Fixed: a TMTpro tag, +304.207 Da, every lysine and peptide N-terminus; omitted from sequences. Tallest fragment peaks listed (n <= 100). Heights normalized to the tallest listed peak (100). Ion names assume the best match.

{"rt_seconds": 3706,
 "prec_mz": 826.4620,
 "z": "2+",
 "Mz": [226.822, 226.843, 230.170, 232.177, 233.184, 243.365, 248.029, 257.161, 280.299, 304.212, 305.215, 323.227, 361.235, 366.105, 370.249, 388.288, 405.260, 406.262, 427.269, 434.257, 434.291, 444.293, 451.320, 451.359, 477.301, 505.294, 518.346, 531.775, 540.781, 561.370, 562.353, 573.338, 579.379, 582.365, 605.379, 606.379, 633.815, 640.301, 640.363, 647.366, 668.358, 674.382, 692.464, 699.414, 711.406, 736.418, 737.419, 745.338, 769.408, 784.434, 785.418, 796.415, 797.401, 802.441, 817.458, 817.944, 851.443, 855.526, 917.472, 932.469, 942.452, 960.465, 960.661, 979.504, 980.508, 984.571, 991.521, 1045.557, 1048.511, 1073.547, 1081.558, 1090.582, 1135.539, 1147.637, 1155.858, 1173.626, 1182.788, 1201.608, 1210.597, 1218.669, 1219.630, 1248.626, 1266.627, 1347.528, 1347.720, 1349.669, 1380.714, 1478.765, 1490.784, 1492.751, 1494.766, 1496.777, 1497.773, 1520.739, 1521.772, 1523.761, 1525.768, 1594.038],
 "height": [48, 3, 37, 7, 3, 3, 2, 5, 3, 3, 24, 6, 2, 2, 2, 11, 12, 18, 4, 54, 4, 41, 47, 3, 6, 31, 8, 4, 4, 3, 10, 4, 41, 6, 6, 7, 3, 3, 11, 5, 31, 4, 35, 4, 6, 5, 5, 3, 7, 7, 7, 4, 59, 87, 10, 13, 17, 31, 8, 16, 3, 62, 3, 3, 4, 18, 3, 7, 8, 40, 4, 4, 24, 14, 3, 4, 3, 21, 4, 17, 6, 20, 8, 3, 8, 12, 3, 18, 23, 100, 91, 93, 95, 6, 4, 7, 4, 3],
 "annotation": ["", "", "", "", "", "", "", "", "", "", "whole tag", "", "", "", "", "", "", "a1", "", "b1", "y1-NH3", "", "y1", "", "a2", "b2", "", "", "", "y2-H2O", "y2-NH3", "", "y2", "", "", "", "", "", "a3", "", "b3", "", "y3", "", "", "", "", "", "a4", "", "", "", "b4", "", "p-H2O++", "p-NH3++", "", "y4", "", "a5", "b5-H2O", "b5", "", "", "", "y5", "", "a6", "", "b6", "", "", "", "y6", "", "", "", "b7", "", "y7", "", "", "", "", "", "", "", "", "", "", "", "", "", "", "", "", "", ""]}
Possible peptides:
1) EAYEYLQK - 99%
Mods: only the fixed ones
Chemical formula: C64[13C]14H120N12[15N]4O22
Calculated mass: 1650.9114 Da
Precursor error: -1.2 ppm
Backbone bonds with an ion: 7 of 7
Taxon: Bdellovibrio bacteriovorus
Further peaks fit a co-eluting peptide: TISMDQTEGLVR (2+), giving y4 444.293, y5 573.338, b3 606.379, y6 674.382, b4 737.419, y7 802.441, y8 917.472, b6 980.508, y9 1048.511, b7 1081.558, y10 1135.539, b8 1210.597, y11 1248.626

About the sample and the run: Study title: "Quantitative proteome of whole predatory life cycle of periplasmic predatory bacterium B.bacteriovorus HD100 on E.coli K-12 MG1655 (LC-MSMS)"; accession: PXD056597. Species: Bdellovibrio bacteriovorus HD100. Sample conditions: strain: HD100 and K-12 MG1655; material: cell pellet; genotype: wild type; medium: Ca/HEPES buffer. The proteins had been digested by trypsin. The mass spectrometer was Orbitrap Fusion Lumos.